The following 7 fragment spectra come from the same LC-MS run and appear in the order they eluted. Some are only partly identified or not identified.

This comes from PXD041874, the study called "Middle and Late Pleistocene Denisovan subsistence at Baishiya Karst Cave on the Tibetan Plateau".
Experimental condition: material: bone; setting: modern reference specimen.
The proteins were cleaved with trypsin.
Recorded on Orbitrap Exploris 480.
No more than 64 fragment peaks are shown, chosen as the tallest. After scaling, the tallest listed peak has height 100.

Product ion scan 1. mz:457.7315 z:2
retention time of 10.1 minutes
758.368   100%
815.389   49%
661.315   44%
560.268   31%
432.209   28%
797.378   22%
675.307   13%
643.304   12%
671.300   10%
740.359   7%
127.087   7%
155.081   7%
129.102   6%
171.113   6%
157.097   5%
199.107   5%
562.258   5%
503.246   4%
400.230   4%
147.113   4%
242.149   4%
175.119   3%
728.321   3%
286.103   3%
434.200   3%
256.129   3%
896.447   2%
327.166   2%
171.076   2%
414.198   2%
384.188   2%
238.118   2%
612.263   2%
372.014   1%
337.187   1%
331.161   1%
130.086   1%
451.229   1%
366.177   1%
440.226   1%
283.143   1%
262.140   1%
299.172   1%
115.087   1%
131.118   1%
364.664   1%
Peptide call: VGPTGAP[+15.9949]GDK
Conf.: likely, 75%
Alternatives: none of these (long shot, 25%)
Peak annotations:
147.113  y1+ +K
262.140  y2+ +D
432.209  y4+ +P[+15.9949]G
503.246  y5+ +A
560.268  y6+ +G
661.315  y7+ +T
331.161  y7++
758.368  y8+ +P
815.389  y9+ +G
157.097  b2+ +VG
130.086  y1-NH3+
414.198  y4-H2O+
643.304  y7-H2O+
740.359  y8-H2O+
797.378  y9-H2O+
337.187  b4-H2O+
129.102  a2+
127.087  int. GP-CO
155.081  int. GP
171.076  int. P[+15.9949]G
171.113  int. PT-CO
199.107  int. PT
238.118  int. GPT-H2O
256.129  int. GPT
286.103  int. P[+15.9949]GD
327.166  int. PTGA

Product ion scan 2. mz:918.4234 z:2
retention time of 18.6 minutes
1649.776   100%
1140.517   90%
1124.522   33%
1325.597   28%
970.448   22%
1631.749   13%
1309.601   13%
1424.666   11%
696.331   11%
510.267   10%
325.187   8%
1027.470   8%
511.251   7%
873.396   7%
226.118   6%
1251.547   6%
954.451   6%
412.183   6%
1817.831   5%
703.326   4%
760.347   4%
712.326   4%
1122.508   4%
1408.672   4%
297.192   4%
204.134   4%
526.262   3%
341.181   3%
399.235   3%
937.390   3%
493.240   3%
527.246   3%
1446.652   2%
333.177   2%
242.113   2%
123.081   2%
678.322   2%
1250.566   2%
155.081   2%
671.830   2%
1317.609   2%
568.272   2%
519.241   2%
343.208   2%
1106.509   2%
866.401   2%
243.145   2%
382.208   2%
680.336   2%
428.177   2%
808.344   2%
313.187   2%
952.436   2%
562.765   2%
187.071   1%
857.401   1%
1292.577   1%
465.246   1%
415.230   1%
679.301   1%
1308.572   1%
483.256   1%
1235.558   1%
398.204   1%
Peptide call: GEPGAVGQP[+15.9949]GPP[+15.9949]GPSGEEGK
Conf.: likely, 70%
Alternatives: none of these (long shot, 30%)
Peak annotations:
204.134  y2+ +GK
333.177  y3+ +E
519.241  y5+ +GE
703.326  y7+ +PS
760.347  y8+ +G
873.396  y9+ +P[+15.9949]
970.448  y10+ +P
1027.470  y11+ +G
1140.517  y12+ +P[+15.9949]
1325.597  y14+ +GQ
1424.666  y15+ +V
1649.776  y18+ +PGA
187.071  b2+ +GE
412.183  b5+ +PGA
511.251  b6+ +V
568.272  b7+ +G
696.331  b8+ +Q
866.401  b10+ +P[+15.9949]G
1317.609  b15+
952.436  y10-H2O+
1122.508  y12-H2O+
1250.566  y13-H2O+
1251.547  y13-NH3+
1308.572  y14-NH3+
493.240  b6-H2O+
678.322  b8-H2O+
679.301  b8-NH3+
483.256  a6+
155.081  int. PG
226.118  int. PGA
242.113  int. QP[+15.9949]
325.187  int. PGAV
382.208  int. PGAVG
398.204  int. VGQP[+15.9949]
510.267  int. PGAVGQ

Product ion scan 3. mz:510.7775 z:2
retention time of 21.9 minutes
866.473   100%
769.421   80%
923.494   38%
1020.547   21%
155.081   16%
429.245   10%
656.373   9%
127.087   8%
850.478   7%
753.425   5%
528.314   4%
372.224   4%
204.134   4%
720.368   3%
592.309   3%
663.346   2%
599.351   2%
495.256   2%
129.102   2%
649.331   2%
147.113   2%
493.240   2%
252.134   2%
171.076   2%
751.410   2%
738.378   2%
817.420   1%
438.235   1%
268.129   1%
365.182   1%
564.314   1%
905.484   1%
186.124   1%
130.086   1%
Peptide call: PGPSGPAGPVGK
Conf.: likely, 70%
Alternatives: none of these (long shot, 30%)
Peak annotations:
147.113  y1+ +K
204.134  y2+ +G
528.314  y6+
769.421  y9+ +SGP
866.473  y10+ +P
923.494  y11+ +G
155.081  b2+ +PG
252.134  b3+ +P
493.240  b6+ +SGP
817.420  b10+
129.102  y1-H2O+
130.086  y1-NH3+
186.124  y2-H2O+
751.410  y9-H2O+
905.484  y11-H2O+
127.087  a2+
1020.547  p+

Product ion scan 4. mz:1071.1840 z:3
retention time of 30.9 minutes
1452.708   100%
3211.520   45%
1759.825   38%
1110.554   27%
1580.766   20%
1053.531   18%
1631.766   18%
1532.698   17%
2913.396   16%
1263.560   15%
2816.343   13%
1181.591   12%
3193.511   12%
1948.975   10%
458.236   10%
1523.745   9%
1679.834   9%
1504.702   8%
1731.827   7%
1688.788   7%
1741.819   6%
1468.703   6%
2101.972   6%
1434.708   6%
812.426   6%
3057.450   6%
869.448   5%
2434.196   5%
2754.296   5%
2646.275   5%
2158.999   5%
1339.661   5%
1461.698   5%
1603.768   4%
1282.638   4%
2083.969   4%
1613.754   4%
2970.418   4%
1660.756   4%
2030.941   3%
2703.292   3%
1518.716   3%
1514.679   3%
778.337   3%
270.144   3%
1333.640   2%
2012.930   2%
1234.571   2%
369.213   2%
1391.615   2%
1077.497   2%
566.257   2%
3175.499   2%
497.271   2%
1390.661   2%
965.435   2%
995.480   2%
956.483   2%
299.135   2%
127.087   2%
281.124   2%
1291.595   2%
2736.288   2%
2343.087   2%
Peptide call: GPSGPP[+15.9949]GPDGNKGEP[+15.9949]GVVGAP[+15.9949]GTAGPSGPSGLPGER
Conf.: likely, 70%
Alternatives: none of these (long shot, 30%)
Peak annotations:
458.236  y4+
812.426  y8+
869.448  y9+ +G
956.483  y10+ +S
1053.531  y11+ +P
1110.554  y12+ +G
1181.591  y13+ +A
1282.638  y14+ +T
1339.661  y15+ +G
1452.708  y16+ +P[+15.9949]
1523.745  y17+ +A
1580.766  y18+ +G
1679.834  y19+ +V
1948.975  y22+ +P[+15.9949]GV
2434.196  y27+
2646.275  y29+ +PD
2703.292  y30+ +G
2816.343  y31+ +P[+15.9949]
2913.396  y32+ +P
2970.418  y33+ +G
3057.450  y34+ +S
299.135  b4+
566.257  b7+ +PP[+15.9949]G
778.337  b9+ +PD
1077.497  b12+ +GNK
1263.560  b14+ +GE
1532.698  b17+ +P[+15.9949]GV
1631.766  b18+ +V
1688.788  b19+ +G
1759.825  b20+ +A
2030.941  b23+ +P[+15.9949]GT
2101.972  b24+ +A
2158.999  b25+ +G
2343.087  b27+ +PS
2754.296  b32+
1434.708  y16-H2O+
281.124  b4-H2O+
1514.679  b17-H2O+
1613.754  b18-H2O+
1741.819  b20-H2O+
2012.930  b23-H2O+
2083.969  b24-H2O+
2736.288  b32-H2O+
127.087  a2+
1504.702  a17+
1603.768  a18+
1731.827  a20+
3211.520  p+
270.144  int. P[+15.9949]GV
369.213  int. P[+15.9949]GVV
497.271  int. P[+15.9949]GVVGA

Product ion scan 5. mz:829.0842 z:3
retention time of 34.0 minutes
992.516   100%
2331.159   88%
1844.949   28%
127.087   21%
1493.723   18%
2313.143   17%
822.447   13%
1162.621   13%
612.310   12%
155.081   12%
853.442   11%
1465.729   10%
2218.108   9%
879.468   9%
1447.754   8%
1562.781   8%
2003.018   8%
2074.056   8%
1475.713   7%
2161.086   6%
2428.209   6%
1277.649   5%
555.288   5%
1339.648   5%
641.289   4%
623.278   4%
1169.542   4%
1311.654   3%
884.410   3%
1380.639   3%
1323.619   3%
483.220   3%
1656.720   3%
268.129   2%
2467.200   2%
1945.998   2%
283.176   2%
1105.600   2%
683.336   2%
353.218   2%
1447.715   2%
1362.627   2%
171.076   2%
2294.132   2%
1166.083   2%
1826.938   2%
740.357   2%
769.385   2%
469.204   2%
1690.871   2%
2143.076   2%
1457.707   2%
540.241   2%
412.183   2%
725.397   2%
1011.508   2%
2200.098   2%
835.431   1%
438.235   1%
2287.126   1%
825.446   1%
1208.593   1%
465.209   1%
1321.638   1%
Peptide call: GNN[+0.9840]VPGTPKSLHLTSSLASDSM[+15.9949]VR
Conf.: long shot, 25%
Alternatives: GN[+0.9840]NVPGTPKSLHLTSSLASDSM[+15.9949]VR (long shot, 20%); none of these (toss-up, 55%)
Peak annotations (first sequence):
623.278  y5+
1169.542  y11+
1844.949  y17+
1945.998  y18+ +T
2003.018  y19+ +G
2428.209  y23+
483.220  b5+
540.241  b6+ +G
641.289  b7+ +T
1826.938  y17-H2O+
465.209  b5-H2O+
879.468  b18-H2O++

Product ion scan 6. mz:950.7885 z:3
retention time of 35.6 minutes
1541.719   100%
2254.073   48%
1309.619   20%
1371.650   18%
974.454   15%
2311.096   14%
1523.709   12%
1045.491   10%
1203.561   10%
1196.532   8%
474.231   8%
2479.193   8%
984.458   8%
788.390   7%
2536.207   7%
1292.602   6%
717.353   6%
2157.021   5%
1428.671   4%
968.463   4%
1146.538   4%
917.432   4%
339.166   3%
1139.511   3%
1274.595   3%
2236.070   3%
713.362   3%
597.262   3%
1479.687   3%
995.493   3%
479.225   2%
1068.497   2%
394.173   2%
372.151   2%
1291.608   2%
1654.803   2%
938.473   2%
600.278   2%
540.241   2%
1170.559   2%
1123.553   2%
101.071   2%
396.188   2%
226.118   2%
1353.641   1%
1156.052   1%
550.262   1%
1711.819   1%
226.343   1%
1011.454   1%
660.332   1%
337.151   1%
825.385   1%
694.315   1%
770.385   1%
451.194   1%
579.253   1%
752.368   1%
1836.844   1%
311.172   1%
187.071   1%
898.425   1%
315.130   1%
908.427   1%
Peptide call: GEQGPAGPP[+15.9949]GFQGLPGPSGTTGEVGKP[+15.9949]GER
Conf.: long shot, 35%
Alternatives: none of these (likely, 65%)
Peak annotations:
474.231  y4+
2479.193  y26+
187.071  b2+ +GE
315.130  b3+ +Q
372.151  b4+ +G
540.241  b6+ +PA
597.262  b7+ +G
694.315  b8+ +P
1011.454  b11+ +P[+15.9949]GF
1139.511  b12+ +Q
1196.532  b13+ +G
1309.619  b14+ +L
451.194  b5-H2O+
579.253  b7-H2O+
1291.608  b14-H2O+
1292.602  b14-NH3+
226.118  int. GPA
339.166  int. AGPP[+15.9949]
396.188  int. PGPSG
600.278  int. PP[+15.9949]GFQG
101.071  immonium Q

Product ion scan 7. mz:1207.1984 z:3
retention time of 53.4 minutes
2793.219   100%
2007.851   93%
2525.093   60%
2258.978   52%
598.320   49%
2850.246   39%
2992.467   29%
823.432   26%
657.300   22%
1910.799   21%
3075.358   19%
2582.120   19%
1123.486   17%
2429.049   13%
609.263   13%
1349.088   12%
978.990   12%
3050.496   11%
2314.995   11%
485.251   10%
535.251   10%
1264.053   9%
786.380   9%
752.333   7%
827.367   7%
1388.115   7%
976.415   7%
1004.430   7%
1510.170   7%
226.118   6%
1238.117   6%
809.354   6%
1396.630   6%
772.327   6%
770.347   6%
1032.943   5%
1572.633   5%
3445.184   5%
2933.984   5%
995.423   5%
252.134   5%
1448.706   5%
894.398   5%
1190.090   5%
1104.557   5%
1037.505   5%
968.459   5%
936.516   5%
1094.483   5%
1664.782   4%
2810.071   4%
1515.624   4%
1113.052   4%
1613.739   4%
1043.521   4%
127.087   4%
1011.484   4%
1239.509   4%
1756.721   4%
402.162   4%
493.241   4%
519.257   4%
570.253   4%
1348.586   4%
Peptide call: GSQGSQGPAGPP[+15.9949]GPP[+15.9949]GPPGPPGPSGGGYDFGFDGDFYR
Conf.: long shot, 25%
Alternatives: GSQGSQGPAGPP[+15.9949]GPPGPP[+15.9949]GPPGPSGGGYDFGFDGDFYR (long shot, 15%); none of these (toss-up, 60%)
Peak annotations (first sequence):
485.251  y3+ +FYR
657.300  y5+ +GD
772.327  y6+ +D
976.415  y8+ +GF
1123.486  y9+ +F
1515.624  y13+
1572.633  y14+ +G
1756.721  y16+ +PS
1910.799  y18+ +PG
2007.851  y19+ +P
1004.430  y19++
1032.943  y20++ +G
2258.978  y22+ +PP
2429.049  y24+ +P[+15.9949]G
1348.586  y27++ +P[+15.9949]GP
2793.219  y28+ +P
2850.246  y29+ +G
3075.358  y32+ +GPA
770.347  b9+
827.367  b10+ +G
1094.483  b13+ +PP[+15.9949]G
995.423  y19-H2O++
1388.115  y28-H2O++
752.333  b9-H2O+
809.354  b10-H2O+
226.118  int. GPA
252.134  int. GPP
493.241  int. PAGPP[+15.9949]G
519.257  int. PP[+15.9949]GPPG
535.251  int. PP[+15.9949]GPP[+15.9949]G